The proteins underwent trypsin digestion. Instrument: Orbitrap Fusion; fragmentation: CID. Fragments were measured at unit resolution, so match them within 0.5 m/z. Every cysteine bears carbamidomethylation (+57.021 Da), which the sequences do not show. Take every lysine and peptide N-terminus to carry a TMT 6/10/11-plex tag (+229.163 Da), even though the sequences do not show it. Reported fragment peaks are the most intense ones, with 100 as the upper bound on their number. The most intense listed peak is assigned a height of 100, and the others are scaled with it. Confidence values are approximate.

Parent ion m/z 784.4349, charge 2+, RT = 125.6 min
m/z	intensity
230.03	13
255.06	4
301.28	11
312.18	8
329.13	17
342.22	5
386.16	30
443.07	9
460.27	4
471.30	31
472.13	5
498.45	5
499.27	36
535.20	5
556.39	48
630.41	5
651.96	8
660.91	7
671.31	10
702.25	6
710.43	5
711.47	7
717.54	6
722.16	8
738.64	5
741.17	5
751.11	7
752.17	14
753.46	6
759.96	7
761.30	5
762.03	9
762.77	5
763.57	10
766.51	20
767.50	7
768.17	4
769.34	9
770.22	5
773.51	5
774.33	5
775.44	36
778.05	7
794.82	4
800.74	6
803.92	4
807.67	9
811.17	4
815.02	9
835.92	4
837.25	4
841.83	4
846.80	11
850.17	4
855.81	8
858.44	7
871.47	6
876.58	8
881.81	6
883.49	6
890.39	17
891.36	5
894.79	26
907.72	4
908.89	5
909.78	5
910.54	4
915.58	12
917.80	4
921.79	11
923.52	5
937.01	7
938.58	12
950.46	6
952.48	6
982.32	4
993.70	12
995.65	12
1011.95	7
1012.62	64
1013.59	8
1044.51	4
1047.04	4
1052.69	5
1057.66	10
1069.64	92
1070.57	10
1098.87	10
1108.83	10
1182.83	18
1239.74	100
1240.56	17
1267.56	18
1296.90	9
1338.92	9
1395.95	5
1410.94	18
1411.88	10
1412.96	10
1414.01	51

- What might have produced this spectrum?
  VGLGPGPMGLMGPR
Probability correct: 0.99

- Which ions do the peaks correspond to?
  y4 (460.27), y6 (630.41), y7 (761.30), y8 (858.44), y9 (915.58), y10 (1012.62), y11 (1069.64), y12 (1182.83), y13 (1239.74), b2 (386.16), b3 (499.27), b4 (556.39), b6 (710.43), b7 (807.67), b8 (938.58), b9 (995.65), b10 (1108.83), b12 (1296.90), y3-NH3 (312.18), a1 (301.28), a3 (471.30), y3 or b1 (329.13), prec-H2O^2+ (775.44), y10 isotope (1013.59), y11 isotope (1070.57), y13 isotope (1240.56)

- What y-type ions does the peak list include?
  y4, y6, y7, y8, y9, y10, y11, y12 and y13.